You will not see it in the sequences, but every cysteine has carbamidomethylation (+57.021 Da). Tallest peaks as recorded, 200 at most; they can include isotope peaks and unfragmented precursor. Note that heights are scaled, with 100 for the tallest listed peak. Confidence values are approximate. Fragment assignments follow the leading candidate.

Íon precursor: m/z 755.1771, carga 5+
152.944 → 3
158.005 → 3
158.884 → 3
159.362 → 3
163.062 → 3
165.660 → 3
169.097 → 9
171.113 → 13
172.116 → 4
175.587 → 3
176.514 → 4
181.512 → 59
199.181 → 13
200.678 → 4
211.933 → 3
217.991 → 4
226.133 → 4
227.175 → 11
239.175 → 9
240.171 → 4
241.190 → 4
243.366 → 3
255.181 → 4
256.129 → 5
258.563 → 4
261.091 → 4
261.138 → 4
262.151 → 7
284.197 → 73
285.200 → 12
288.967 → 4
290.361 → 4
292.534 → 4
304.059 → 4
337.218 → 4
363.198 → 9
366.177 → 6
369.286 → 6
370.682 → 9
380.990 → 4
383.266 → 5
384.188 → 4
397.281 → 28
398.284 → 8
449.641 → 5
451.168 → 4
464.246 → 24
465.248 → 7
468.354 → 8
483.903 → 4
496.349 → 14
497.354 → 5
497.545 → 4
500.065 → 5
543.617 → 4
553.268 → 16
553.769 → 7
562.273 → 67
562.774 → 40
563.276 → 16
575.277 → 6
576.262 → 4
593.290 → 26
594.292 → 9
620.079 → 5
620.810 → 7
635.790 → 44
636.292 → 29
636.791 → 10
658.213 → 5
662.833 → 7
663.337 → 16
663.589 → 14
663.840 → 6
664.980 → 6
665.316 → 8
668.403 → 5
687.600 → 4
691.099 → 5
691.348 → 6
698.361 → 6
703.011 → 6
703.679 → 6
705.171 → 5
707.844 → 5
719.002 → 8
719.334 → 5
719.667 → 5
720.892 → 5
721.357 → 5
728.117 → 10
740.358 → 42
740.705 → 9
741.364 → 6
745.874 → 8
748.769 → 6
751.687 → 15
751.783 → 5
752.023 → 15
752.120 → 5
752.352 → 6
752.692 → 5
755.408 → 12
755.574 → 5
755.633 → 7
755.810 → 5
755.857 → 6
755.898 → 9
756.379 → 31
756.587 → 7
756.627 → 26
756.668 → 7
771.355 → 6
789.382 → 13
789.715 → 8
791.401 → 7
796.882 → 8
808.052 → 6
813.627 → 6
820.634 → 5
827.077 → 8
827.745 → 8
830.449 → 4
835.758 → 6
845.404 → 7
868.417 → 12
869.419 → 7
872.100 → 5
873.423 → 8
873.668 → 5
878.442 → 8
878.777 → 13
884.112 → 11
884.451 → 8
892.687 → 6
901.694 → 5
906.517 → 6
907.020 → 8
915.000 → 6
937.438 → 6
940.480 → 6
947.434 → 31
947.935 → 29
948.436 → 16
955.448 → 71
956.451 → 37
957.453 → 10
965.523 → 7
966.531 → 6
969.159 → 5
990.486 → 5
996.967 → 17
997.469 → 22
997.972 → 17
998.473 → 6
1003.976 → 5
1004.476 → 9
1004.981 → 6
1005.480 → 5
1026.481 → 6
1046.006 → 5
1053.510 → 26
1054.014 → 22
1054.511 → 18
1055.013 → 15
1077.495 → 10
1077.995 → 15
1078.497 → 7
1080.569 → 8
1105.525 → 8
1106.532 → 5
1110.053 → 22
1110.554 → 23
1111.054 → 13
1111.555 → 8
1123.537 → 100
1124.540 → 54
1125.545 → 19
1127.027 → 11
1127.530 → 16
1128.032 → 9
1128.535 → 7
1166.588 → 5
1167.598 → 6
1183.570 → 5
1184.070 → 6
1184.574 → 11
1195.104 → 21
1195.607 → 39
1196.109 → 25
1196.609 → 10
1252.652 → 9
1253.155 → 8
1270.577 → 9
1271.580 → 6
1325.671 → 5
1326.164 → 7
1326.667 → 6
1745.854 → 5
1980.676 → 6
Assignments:
262.151 → y2+ +SR
363.198 → y3+ +T
464.246 → y4+ +T
593.290 → y5+ +E
740.358 → y6+ +F
370.682 → y6++
868.417 → y7+ +Q
955.448 → y8+ +S
1026.481 → y9+ +A
1123.537 → y10+ +P
562.273 → y10++
1270.577 → y11+ +M(ox)
635.790 → y11++
171.113 → b2+ +GL
284.197 → b3+ +L
397.281 → b4+ +L
496.349 → b5+ +V
915.000 → b16++
965.523 → b17++ +T
1080.569 → b19++ +ET
1195.104 → b21++ +ND
575.277 → y5-H2O+
576.262 → y5-NH3+
937.438 → y8-H2O+
1105.525 → y10-H2O+
553.268 → y10-H2O++
1077.495 → y19-NH3++
369.286 → a4+
468.354 → a5+
169.097 → internal PA
199.181 → internal LL-CO
227.175 → internal LL
256.129 → internal PAS
384.188 → internal PASQ
172.116 → b2+ iso1
285.200 → b3+ iso1
398.284 → b4+ iso1
465.248 → y4+ iso1
497.354 → b5+ iso1
553.769 → y10-H2O++ iso1
562.774 → y10++ iso1
563.276 → y10++ iso2
594.292 → y5+ iso1
636.292 → y11++ iso1
636.791 → y11++ iso2
741.364 → y6+ iso1
869.419 → y7+ iso1
956.451 → y8+ iso1
957.453 → y8+ iso2
1077.995 → y19-NH3++ iso1
1078.497 → y19-NH3++ iso2
1106.532 → y10-H2O+ iso1
1124.540 → y10+ iso1
1125.545 → y10+ iso2
1195.607 → b21++ iso1
1196.109 → b21++ iso2
1196.609 → b21++ iso3
1271.580 → y11+ iso1
Proposed peptides:
1. GLLLVWDGERAEVYKVTETNDIM(ox)PASQFETTSR	very strong
Modifications: oxidation on M23
Molecular formula: C165H259N43O56S
Explained intensity: 48%
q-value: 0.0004
Observed mass: 3770.849 Da
Order not fixed by the main ion series: G1-L2, W6-V16, E18-T19, N20-D21, S32-R33

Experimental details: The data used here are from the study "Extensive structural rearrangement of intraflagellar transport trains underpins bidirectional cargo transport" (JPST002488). Sampled organism(s): Chlamydomonas reinhardtii. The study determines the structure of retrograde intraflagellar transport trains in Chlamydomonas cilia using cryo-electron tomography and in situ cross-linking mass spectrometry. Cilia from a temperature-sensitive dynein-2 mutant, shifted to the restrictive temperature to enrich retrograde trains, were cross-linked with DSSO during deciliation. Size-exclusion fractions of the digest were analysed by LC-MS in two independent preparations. Experimental condition: strain: CC-4422 (dhc1b-3, mt+); genotype: dhc1b-3 temperature-sensitive dynein-2 heavy chain mutant; material: cilia; treatment: 34 °C for 10 hours, in situ DSSO cross-linking; medium: Tris-acetate-phosphate (TAP); extract: DSSO cross-linked peptides, size exclusion chromatography fraction; fraction: SEC A4. Proteolysis: trypsin. The instrument used was Orbitrap Eclipse.